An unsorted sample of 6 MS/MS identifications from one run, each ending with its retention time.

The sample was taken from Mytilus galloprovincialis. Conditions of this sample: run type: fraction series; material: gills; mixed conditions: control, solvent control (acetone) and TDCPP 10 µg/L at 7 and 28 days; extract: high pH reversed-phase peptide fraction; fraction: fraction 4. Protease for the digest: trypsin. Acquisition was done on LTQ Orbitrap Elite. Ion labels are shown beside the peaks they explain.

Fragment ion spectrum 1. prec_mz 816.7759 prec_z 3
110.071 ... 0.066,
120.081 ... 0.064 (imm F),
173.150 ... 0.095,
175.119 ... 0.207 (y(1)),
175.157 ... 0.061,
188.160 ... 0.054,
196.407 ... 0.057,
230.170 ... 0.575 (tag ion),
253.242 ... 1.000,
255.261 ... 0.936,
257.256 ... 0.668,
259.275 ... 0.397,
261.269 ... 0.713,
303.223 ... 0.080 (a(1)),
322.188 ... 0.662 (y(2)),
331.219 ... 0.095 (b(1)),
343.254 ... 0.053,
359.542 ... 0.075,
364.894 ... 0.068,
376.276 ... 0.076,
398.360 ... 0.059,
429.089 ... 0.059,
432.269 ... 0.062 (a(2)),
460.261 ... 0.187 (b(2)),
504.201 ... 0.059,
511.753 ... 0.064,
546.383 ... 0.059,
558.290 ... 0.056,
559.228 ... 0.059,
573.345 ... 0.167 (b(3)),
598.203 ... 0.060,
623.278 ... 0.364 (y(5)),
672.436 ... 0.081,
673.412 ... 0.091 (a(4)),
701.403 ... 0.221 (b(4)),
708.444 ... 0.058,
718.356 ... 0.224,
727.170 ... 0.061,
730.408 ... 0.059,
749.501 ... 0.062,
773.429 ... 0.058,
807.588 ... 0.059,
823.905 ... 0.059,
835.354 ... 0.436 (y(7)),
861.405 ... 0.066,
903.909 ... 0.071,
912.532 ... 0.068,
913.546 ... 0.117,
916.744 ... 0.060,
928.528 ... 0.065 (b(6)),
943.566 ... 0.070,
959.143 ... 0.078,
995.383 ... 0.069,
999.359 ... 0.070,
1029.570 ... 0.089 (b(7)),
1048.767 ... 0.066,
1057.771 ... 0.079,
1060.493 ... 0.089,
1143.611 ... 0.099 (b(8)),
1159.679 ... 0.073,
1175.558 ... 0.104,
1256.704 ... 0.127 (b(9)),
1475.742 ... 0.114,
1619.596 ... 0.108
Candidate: (+229.16)-TELQNITNLK(+229.16)PDGEDFR
Confidence in the match: 99%
Alternative assignments: none close
Eluted at 139.5 min

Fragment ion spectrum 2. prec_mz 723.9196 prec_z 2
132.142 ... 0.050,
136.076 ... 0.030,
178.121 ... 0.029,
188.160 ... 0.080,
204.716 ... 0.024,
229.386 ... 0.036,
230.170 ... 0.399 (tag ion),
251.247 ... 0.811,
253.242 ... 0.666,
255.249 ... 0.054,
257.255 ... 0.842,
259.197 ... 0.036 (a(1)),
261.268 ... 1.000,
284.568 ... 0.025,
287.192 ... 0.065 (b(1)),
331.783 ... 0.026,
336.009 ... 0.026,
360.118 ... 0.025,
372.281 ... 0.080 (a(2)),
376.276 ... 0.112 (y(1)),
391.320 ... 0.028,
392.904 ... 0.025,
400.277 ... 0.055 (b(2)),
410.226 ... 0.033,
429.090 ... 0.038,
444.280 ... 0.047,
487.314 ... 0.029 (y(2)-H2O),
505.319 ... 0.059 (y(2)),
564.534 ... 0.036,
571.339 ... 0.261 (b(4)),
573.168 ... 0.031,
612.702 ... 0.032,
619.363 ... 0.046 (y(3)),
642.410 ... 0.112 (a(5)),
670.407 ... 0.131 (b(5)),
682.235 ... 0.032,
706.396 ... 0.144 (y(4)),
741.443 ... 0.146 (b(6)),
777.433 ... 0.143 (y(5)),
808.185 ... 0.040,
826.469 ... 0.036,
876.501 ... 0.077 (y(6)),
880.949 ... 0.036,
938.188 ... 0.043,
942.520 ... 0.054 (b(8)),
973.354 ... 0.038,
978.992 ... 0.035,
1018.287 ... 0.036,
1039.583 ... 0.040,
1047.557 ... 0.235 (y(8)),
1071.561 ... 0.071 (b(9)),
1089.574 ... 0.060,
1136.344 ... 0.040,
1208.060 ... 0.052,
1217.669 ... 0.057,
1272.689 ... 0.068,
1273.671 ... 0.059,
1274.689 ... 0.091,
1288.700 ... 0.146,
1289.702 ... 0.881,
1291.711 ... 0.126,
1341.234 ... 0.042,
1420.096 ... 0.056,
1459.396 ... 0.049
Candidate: (+229.16)-GLGNVASNEK(+229.16)
Confidence in the match: 99%
Alternative assignments: none close
Eluted at 75.6 min

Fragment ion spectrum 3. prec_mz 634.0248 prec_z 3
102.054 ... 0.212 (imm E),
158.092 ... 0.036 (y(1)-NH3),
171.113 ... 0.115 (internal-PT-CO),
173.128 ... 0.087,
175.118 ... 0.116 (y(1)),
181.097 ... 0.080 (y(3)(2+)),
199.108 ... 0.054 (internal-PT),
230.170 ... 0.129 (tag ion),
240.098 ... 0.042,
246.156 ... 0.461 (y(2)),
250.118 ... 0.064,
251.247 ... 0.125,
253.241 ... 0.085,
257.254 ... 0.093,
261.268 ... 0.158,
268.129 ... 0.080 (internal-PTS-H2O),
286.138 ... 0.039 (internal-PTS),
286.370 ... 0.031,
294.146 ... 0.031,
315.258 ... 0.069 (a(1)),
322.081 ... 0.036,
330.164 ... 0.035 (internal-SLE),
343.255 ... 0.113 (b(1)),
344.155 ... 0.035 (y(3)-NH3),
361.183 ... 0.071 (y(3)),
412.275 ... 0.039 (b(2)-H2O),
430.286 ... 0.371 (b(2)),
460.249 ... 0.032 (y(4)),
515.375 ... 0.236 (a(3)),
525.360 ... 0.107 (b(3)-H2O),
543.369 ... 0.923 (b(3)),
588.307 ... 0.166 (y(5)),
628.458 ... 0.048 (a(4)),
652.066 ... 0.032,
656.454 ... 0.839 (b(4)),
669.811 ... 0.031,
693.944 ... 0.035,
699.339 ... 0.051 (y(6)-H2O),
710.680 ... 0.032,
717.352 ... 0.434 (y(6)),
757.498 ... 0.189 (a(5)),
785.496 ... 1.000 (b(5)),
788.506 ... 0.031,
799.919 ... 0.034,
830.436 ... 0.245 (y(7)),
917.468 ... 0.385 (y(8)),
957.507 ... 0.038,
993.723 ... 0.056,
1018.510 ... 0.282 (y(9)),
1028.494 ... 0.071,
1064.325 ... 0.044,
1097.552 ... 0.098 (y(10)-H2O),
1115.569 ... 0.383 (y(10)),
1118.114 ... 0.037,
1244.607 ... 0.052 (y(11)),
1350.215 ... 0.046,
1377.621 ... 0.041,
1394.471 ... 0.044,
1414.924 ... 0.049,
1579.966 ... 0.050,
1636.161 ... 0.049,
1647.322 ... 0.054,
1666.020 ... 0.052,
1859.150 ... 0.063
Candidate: (+229.16)-LSLLEPTSLEQVDAR
Confidence in the match: 99%
Alternative assignments: none close
Eluted at 169.8 min

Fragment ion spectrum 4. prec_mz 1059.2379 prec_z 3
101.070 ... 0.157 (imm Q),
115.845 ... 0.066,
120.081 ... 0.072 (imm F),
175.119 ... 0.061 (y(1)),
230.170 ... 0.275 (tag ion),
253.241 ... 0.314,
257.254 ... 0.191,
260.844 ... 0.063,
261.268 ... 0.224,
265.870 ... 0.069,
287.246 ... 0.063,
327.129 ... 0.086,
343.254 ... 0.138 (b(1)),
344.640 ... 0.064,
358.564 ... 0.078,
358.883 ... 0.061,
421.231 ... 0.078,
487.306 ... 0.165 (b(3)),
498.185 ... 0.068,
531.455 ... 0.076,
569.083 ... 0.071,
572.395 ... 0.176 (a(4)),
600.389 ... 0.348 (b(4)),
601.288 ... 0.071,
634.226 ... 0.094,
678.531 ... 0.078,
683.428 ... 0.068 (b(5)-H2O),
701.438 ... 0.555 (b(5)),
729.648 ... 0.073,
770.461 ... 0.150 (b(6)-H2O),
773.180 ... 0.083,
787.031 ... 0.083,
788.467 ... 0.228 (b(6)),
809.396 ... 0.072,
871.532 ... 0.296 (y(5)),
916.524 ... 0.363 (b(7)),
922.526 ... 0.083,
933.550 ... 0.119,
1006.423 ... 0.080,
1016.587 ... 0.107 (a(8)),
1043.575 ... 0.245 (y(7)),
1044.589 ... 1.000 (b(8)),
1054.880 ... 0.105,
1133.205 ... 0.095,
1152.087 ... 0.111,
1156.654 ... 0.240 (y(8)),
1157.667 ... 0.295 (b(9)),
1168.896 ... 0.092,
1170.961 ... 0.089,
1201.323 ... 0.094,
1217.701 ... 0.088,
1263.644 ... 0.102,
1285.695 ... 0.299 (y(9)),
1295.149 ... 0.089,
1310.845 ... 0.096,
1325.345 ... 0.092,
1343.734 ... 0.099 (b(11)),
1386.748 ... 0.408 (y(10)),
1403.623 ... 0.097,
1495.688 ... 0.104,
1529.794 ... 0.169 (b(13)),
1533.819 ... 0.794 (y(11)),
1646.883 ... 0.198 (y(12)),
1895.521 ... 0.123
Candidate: (+229.16)-LSGITSQQIADGEIFTEIGDQNK(+229.16)PR
Confidence in the match: 99%
Alternative assignments: none close
Eluted at 171.7 min

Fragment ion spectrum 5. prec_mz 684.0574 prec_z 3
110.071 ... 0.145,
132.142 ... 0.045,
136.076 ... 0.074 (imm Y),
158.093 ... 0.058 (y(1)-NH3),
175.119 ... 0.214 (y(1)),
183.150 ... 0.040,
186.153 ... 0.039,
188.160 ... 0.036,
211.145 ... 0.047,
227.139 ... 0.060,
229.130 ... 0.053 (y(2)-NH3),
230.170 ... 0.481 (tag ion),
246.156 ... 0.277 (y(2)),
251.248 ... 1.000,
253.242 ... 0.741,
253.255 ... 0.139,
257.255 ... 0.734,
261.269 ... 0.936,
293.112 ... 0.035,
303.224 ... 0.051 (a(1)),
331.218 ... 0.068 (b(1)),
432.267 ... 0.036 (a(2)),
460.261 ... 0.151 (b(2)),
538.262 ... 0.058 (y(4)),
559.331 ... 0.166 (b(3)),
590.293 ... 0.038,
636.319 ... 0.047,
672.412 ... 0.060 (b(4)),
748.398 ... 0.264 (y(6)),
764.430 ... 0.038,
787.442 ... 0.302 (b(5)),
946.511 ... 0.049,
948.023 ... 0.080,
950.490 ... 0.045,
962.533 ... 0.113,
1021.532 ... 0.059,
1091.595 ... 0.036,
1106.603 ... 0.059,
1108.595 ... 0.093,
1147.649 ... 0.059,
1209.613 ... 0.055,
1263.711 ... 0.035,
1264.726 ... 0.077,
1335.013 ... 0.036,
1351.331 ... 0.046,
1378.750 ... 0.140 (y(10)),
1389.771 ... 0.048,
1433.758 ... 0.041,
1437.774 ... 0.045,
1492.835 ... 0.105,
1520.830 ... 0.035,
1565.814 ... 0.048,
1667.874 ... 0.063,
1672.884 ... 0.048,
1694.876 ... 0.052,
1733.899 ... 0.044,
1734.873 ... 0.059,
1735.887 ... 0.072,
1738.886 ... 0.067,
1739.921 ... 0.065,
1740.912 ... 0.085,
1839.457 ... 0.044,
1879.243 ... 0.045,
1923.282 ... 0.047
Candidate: (+229.16)-TEVLDTGK(+229.16)PIYEAR
Confidence in the match: 99%
Alternative assignments: none close
Eluted at 108.3 min

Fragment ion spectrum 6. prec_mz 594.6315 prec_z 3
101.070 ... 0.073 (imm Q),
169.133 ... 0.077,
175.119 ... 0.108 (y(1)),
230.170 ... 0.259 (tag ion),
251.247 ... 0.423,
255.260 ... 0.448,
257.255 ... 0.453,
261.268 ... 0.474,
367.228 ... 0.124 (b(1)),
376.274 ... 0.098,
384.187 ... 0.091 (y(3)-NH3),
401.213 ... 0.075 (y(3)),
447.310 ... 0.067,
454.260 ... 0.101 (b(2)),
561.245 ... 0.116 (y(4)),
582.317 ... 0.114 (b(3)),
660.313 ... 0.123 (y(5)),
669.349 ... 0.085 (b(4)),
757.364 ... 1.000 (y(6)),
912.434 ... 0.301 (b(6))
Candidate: (+229.16)-HSQSQDIPVC(+57.02)PER
Confidence in the match: 99%
Alternative assignments: none close
Eluted at 49.3 min